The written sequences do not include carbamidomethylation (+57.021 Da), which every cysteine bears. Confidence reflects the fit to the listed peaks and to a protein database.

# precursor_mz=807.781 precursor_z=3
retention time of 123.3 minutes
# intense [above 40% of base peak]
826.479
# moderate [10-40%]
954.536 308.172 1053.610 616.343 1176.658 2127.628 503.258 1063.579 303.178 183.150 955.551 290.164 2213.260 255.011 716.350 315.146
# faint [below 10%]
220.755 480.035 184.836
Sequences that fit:
1) SLKPLNTAASWQAVQPLLAEQR 0.90
Formula: C108H177N31O32 | Matched intensity: 54% | Bonds covered: 6 of 21 | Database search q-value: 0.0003 | Taxon: Chlamydomonas reinhardtii | Observed mass: 2420.321 Da | Order not fixed by the main ion series: S1-A13, P16-L17, A19-E20, Q21-R22
Fragment matches: 303.178 is y2, 315.146 is internal WQ, 503.258 is y4, 616.343 is y5, 826.479 is y7, 954.536 is y8, 1053.610 is y9

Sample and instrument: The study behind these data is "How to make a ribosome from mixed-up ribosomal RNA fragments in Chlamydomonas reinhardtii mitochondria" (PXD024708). The sample analysed here came from Chlamydomonas reinhardtii. The study characterises the mitochondrial ribosome of the green alga Chlamydomonas reinhardtii by biochemistry, cryo-EM, cryo-ET and amiRNA knockdowns. Mitoribosomes were isolated from purified mitochondria by sucrose density gradients, and gradient fractions were analysed by nanoLC-MS/MS to identify their protein composition. Only one run is deposited here. The protein sample was treated with trypsin for digestion. Acquisition instrument: Q Exactive.